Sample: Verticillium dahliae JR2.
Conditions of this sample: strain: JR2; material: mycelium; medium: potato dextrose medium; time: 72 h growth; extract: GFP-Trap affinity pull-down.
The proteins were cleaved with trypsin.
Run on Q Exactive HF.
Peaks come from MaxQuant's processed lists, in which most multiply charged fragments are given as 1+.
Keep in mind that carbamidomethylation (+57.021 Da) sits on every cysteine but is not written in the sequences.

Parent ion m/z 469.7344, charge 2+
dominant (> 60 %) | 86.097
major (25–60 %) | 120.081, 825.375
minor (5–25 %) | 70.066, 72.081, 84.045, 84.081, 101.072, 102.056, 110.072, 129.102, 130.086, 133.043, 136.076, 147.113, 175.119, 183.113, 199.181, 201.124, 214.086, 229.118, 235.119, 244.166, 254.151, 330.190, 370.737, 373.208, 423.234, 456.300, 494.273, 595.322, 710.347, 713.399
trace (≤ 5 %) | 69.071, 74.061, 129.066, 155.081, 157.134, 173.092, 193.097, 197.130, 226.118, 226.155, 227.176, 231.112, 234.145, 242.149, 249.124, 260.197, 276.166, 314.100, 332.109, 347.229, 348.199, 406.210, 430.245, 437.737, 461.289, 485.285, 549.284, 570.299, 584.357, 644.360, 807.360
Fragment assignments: 175.119 is y1 +R, 276.166 is y2 +T, 423.234 is y3 +F, 494.273 is y4 +A, 595.322 is y5 +T, 710.347 is y6 +D, 825.375 is y7 +D, 229.118 is b2 +ID, 406.210 is y3-NH3, 807.360 is y7-H2O, 201.124 is a2, 155.081 is internal TA-H2O, 173.092 is internal TA, 231.112 is internal FT-H2O, 249.124 is internal FT, 314.100 is internal DDT-H2O, 332.109 is internal DDT, 74.061 is immonium T, 86.097 is immonium L/I, 120.081 is immonium F
Interpretation: IDDTAFTR (prob. 99%)
Molecular formula: C40H63N11O15; Monoisotopic mass: 937.4505 Da; Explained intensity: 51%; Cleavages seen: 7 of 7; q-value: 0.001